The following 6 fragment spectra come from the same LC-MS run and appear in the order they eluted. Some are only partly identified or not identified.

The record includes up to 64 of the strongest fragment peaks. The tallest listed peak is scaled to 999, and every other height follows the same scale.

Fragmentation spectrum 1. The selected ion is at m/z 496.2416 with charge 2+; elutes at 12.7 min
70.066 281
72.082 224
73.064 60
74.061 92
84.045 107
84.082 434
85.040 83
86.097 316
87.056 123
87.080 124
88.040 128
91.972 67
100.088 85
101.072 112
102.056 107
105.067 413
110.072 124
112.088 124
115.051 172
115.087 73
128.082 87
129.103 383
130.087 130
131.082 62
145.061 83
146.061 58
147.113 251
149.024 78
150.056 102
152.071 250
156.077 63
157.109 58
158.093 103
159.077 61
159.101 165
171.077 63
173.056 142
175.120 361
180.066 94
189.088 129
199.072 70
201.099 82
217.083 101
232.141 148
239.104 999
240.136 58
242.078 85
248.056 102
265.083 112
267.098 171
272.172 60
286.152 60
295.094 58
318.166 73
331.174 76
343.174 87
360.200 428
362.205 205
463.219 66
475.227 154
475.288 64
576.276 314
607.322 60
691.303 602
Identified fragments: 147.113 is y1, 362.205 is y3, 475.288 is y4, 173.056 is b2, 129.103 is y1-H2O, 130.087 is y1-NH3, 242.078 is b3-H2O, 88.040 is a1, 145.061 is a2, 84.045 is immonium E-H2O, 84.082 is immonium K-NH3, 86.097 is immonium L/I, 101.072 is immonium Q, 102.056 is immonium E
Rank 1: DGSEQISQK
Match probability: 90%

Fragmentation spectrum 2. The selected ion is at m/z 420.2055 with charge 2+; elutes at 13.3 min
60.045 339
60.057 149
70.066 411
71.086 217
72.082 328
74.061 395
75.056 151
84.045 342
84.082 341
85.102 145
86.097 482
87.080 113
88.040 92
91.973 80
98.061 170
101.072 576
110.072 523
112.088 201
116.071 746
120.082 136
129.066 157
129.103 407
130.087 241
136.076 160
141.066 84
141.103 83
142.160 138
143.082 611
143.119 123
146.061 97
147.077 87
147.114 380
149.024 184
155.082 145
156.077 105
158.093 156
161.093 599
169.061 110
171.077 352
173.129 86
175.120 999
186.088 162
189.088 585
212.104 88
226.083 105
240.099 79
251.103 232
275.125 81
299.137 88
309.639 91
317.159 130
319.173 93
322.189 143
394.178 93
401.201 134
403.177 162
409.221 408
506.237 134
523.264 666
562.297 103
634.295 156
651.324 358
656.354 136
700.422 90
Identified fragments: 175.120 is y1, 322.189 is y2, 409.221 is y3, 523.264 is y4, 651.324 is y5, 189.088 is b2, 158.093 is y1-NH3, 506.237 is y4-NH3, 634.295 is y5-NH3, 317.159 is y5-H2O++, 171.077 is b2-H2O, 299.137 is b3-H2O, 60.045 is a1, 161.093 is a2, 74.061 is immonium T, 84.045 is immonium Q-NH3, 101.072 is immonium Q, 112.088 is immonium R-NH3, 120.082 is immonium F
Rank 1: STQNSFR
Match probability: 99%

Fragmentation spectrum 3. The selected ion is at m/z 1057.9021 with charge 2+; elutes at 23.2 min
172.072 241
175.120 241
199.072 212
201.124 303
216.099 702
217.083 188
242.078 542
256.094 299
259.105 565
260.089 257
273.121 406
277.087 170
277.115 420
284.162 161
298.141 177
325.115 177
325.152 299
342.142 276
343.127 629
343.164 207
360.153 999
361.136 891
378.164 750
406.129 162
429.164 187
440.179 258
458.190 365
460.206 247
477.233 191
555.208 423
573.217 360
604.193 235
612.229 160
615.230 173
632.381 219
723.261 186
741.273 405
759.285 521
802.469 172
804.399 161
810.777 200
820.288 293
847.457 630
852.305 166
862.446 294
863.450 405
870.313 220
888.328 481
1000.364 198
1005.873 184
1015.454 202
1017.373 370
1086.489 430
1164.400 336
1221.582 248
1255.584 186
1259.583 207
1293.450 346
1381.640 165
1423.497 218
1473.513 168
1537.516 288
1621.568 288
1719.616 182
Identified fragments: 277.115 is y3, 378.164 is y4, 477.233 is y5, 343.164 is b4, 458.190 is b5, 573.217 is b6, 759.285 is b8, 888.328 is b9, 1017.373 is b10, 1164.400 is b11, 1293.450 is b12, 1537.516 is b14, 259.105 is y3-H2O, 260.089 is y3-NH3, 360.153 is y4-H2O, 361.136 is y4-NH3, 460.206 is y5-NH3, 325.152 is b4-H2O, 440.179 is b5-H2O, 555.208 is b6-H2O, 612.229 is b7-H2O, 741.273 is b8-H2O, 870.313 is b9-H2O, 1473.513 is b14-CH4SO, 1719.616 is b16-H2O, 172.072 is NG internal, 199.072 is TD-H2O internal, 201.124 is TV internal, 216.099 is TN internal, 217.083 is TD internal, 273.121 is TNG internal, 277.087 is EM[Oxidation] internal, 406.129 is EEM[Oxidation] internal, 429.164 is PTDD internal, 615.230 is PTDDGE internal
Rank 1: SGPTDDGEEEM[Oxidation]EEDTVTNGS
Match probability: 99%

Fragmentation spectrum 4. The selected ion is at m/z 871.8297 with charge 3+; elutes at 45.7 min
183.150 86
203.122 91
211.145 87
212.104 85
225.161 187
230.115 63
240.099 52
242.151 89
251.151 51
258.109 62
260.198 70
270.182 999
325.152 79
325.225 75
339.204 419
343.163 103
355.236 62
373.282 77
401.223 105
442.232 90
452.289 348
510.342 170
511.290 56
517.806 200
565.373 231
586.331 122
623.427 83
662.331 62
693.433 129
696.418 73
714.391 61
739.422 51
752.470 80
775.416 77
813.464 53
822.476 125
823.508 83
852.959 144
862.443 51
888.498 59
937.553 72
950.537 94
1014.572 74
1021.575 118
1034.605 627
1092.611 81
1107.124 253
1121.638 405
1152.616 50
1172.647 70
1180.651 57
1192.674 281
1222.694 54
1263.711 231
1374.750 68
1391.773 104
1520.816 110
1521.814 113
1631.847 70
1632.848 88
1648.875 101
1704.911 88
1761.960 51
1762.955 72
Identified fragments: 260.198 is y2, 373.282 is y3, 510.342 is y4, 623.427 is y5, 752.470 is y6, 823.508 is y7, 937.553 is y8, 1034.605 is y9, 517.806 is y9++, 1121.638 is y10, 1192.674 is y11, 1263.711 is y12, 1391.773 is y13, 1520.816 is y14, 1648.875 is y15, 1761.960 is y16, 1107.124 is y20++, 1172.647 is y21++, 270.182 is b3, 401.223 is b4, 739.422 is b7, 1222.694 is b11, 1374.750 is y13-NH3, 1631.847 is y15-NH3, 183.150 is PL-CO internal, 211.145 is PL internal, 212.104 is PN internal, 230.115 is AAS internal, 240.099 is QE-H2O internal, 242.151 is LQ internal, 251.151 is IH internal, 258.109 is QE internal, 339.204 is PLQ internal, 355.236 is LQL internal, 452.289 is PLQL internal, 565.373 is PLQLI internal, 662.331 is PNAEIH internal, 693.433 is PLQLIQ internal, 1521.814 is y14 isotope, 1632.848 is y15-NH3 isotope, 1762.955 is y16 isotope
Rank 1: AVVMPLQLIQEQAASPNAEIHILK
Match probability: 99%

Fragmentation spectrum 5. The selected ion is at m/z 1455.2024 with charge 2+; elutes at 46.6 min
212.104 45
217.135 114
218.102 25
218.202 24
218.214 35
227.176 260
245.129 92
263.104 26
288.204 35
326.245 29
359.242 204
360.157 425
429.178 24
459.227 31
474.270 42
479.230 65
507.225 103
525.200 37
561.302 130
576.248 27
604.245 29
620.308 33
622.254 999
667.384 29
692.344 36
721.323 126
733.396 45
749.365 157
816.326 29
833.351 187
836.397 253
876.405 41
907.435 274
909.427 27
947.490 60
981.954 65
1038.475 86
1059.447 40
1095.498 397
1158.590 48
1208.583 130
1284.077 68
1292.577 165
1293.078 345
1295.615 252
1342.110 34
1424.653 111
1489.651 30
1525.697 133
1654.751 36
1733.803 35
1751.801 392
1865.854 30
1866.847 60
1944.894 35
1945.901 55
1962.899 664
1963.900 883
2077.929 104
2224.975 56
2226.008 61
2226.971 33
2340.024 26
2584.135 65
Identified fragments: 288.204 is y2, 359.242 is y3, 474.270 is y4, 561.302 is y5, 692.344 is y6, 749.365 is y7, 836.397 is y8, 907.435 is y9, 1038.475 is y10, 1095.498 is y11, 1208.583 is y12, 1295.615 is y13, 1424.653 is y14, 1525.697 is y15, 1654.751 is y16, 1751.801 is y17, 876.405 is y17++, 1865.854 is y18, 1962.899 is y19, 981.954 is y19++, 2077.929 is y20, 2340.024 is y22, 2584.135 is y24, 1292.577 is y24++, 1342.110 is y25++, 227.176 is b2, 326.245 is b3, 947.490 is b8, 1158.590 is b10, 1733.803 is y17-H2O, 1944.894 is y19-H2O, 667.384 is b6-H2O, 212.104 is PN internal, 217.135 is PF-CO internal, 245.129 is PF internal, 263.104 is FD internal, 360.157 is PFD internal, 459.227 is VPFD internal, 507.225 is PFDF internal, 525.200 is FDFD internal, 622.254 is PFDFD internal, 1293.078 is y24++ isotope, 1866.847 is y18 isotope, 1945.901 is y19-H2O isotope, 1963.900 is y19 isotope
Rank 1: LLVPFDFDPNPETESLGMASGMSDALR
Match probability: 99%

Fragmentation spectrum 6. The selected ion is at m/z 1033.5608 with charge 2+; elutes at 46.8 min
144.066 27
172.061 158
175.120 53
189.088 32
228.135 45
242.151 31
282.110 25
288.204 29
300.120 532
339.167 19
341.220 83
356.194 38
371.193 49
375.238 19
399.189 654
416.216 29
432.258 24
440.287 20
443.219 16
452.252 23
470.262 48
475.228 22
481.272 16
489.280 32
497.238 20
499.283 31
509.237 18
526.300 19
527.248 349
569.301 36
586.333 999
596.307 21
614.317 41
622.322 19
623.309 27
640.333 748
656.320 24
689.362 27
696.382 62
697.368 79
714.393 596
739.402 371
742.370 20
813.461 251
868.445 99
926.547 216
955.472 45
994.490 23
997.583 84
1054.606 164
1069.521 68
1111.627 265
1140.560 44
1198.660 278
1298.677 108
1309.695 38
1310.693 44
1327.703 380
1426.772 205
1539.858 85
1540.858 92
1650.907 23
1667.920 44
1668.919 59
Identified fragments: none made
Rank 1: no reliable match

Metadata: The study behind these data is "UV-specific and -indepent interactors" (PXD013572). Origin (species): Homo sapiens. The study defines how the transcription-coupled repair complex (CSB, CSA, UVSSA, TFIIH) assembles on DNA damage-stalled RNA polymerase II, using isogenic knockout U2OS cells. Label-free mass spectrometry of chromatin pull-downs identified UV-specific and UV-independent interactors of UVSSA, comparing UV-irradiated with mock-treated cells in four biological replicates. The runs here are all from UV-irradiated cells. Sample conditions: strain: U2OS Flp-In/T-REx; material: cells, chromatin-enriched fraction; treatment: UV-C irradiation; dose: 20 J/m2; time: 1 h after UV; medium: DMEM with 10% fetal bovine serum. The digestion used trypsin. Run on Q Exactive, fragmented with HCD.